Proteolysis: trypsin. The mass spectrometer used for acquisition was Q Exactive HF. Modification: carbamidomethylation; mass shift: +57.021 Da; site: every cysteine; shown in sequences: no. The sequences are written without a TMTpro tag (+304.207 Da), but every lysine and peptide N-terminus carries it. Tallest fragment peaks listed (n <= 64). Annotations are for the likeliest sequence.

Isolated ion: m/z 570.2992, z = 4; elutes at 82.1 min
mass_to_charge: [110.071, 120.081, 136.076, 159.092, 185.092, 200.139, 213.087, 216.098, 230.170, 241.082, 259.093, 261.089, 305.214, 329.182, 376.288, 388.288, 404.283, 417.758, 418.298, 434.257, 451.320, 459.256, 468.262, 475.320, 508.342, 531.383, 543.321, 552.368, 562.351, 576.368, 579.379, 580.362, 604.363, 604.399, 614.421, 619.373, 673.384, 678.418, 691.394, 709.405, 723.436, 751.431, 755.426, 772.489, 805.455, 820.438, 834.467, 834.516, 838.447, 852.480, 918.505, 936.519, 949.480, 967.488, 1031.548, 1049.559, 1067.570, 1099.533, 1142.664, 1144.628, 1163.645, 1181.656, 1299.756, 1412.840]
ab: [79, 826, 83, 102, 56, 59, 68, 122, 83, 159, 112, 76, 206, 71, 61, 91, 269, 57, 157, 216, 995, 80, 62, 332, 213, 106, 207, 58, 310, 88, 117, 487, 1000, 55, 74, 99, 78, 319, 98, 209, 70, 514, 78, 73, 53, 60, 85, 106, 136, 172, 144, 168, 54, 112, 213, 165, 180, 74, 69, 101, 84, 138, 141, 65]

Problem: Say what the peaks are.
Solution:
mz,ion
451.32,y1
580.36,y2
709.41,y3
838.45,y4
967.49,y5
404.28,b1
475.32,b2
604.36,b3
751.43,b4
852.48,b5
1067.57,b7
562.35,y2-H2O
691.39,y3-H2O
820.44,y4-H2O
949.48,y5-H2O
834.47,b5-H2O
1049.56,b7-H2O
376.29,a1
576.37,a3
723.44,a4
216.10,internal TN
241.08,internal EE-H2O
259.09,internal EE
261.09,internal ME
329.18,internal TNL
120.08,immonium F
305.21,tag ion

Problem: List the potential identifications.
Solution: VAEFTTNLMEEEEK
Probability: 0.99
Also possible: none